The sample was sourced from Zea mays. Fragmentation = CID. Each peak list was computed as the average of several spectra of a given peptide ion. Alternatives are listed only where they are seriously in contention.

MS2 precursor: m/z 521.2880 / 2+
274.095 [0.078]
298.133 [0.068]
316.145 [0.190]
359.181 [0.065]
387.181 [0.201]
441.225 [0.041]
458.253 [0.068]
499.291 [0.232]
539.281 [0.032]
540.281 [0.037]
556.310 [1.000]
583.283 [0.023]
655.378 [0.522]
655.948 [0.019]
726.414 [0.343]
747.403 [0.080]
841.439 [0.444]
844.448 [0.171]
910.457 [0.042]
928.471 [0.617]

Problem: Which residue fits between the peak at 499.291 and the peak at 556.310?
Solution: The spacing of 57.019 matches glycine (G), whose residue mass is 57.021.

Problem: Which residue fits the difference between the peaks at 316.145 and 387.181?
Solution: The spacing of 71.036 matches alanine (A), whose residue mass is 71.037.

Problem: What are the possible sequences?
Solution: ISDAVGPLNR, almost certain

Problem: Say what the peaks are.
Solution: [(499.29, "y4"), (556.31, "y5"), (655.38, "y6"), (726.41, "y7"), (841.44, "y8"), (928.47, "y9"), (316.15, "b3"), (387.18, "b4"), (539.28, "y5-NH3"), (910.46, "y9-H2O"), (298.13, "b3-H2O"), (359.18, "a4"), (274.10, "int SDA")]